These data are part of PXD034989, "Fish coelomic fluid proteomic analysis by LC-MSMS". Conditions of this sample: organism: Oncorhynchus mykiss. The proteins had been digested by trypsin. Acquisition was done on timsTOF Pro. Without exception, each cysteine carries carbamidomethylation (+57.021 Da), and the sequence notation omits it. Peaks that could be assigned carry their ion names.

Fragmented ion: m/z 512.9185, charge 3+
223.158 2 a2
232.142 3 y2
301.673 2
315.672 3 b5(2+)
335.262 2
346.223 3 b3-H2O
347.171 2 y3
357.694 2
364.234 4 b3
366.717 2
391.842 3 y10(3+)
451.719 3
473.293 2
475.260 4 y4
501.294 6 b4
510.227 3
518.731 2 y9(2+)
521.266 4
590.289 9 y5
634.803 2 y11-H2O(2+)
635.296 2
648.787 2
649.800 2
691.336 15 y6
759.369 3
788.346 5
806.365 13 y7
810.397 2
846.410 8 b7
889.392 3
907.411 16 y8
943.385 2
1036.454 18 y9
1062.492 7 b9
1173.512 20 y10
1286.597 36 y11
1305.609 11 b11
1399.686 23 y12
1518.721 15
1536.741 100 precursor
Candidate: HLIHETDTDKDGR [0.99]
Elemental formula: C63H101N21O24
Share of listed intensity explained: 85%
Cleavages seen: 11 of 12
Precursor neutral mass: 1535.734 Da
Order not fixed by the main ion series: G12-R13